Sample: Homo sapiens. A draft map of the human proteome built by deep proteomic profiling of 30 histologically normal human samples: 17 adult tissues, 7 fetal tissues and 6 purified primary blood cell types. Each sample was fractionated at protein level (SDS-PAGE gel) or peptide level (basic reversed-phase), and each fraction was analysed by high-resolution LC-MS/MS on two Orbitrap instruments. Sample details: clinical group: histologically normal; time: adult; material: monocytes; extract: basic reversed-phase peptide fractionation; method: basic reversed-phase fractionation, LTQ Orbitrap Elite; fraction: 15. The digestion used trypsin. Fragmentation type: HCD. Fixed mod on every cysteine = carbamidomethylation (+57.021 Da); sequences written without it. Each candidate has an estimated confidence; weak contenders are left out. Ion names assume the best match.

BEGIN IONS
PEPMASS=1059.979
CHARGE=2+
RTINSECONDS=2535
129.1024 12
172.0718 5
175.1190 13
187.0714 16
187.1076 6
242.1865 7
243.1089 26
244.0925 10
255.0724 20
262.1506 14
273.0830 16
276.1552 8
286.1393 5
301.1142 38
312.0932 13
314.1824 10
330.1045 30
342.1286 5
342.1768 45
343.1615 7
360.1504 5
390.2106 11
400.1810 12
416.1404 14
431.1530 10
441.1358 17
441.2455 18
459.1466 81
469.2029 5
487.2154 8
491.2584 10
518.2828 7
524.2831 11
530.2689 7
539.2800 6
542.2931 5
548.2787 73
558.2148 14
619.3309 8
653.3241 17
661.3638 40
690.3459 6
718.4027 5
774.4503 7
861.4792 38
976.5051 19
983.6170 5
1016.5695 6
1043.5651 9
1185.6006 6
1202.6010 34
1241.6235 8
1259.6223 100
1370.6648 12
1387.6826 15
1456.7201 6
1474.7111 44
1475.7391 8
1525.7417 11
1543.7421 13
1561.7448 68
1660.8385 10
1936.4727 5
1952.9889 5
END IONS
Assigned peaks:
- y_12, 1259.62
- b_5, 459.15
- y_5, 548.28
- y_15, 1561.74
- y_14, 1474.71
- y_6, 661.36
- y_8, 861.48
- int(GGGE), 301.11
- y_11, 1202.60
- b_4, 330.10
- b_3-H2O, 255.07
- y_9, 976.51
- b_5-H2O, 441.14
- b_3, 273.08
- int(GE), 187.07
- y_13, 1387.68
- b_6, 558.21
- y_2, 262.15
- b_4-H2O, 312.09
- y_15-H2O, 1543.74
- y_1, 175.12
- y_13-NH3, 1370.66
- y_3, 390.21
- y_4, 491.26
- int(GGE), 244.09
- a_5, 431.15
- y_12-H2O, 1241.62
- y_5-H2O, 530.27
- y_7, 774.45
- int(GGEV), 343.16
- int(VS), 187.11
- int(SSQG), 360.15
- int(GEV), 286.14
- int(PED), 342.13
- int(GGG), 172.07
Proposed peptides:
  [Carbamyl]-DGGGEVSSQGPEDSLLGTQSR (0.99)
Modifications: carbamylation on the N-terminus; Calculated mass: 2117.9461 Da; Backbone bonds with an ion: 17 of 20; Protein match: GEM-interacting protein (GMIP, Q9P107); Taxon: Homo sapiens; Observed mass: 2117.943 Da; Residues whose order the peaks leave open: D1-G3, P11-E12